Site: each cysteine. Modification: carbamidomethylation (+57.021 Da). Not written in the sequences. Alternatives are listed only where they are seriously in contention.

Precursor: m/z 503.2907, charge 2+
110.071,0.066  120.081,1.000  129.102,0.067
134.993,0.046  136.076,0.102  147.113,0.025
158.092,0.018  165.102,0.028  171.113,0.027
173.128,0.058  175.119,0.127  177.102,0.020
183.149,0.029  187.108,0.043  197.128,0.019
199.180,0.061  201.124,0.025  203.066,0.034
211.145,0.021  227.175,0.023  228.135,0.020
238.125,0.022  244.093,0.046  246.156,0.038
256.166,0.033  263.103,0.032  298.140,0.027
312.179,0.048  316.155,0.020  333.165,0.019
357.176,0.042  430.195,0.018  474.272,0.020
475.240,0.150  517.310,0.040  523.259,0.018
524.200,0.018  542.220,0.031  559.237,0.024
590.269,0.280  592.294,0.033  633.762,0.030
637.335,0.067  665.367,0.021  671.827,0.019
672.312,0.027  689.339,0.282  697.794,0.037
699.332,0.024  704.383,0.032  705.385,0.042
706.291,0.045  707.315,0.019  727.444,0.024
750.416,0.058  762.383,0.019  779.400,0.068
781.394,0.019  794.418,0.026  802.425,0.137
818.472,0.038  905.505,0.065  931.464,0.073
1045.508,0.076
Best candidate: AALLYLDAR (prob. 90%)
Modifications: none | Elemental formula: C46H76N12O13 | Theoretical neutral mass: 1004.5655 Da | Error: +1.4 ppm | Matched intensity: 11% | Protein match: Atrial natriuretic peptide receptor 2 (Npr2, Q6VVW5) | Position in protein: 166-174 | Precursor neutral mass: 1004.567 Da
Annotation:
- y1, 175.119
- y2, 246.156
- y4, 474.272
- y5, 637.335
- y6, 750.416
- b3, 256.166
- y1-NH3, 158.092
- imm(Y), 136.076

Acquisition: Sample: Mus musculus. Sample details: material: primary myoblasts; genotype: floxed control (Tnf flox); time: 2 days differentiation; extract: cytoplasmic protein fraction. Digestion of the proteins employed trypsin. Spectra were recorded on Orbitrap Exploris 480 using HCD fragmentation.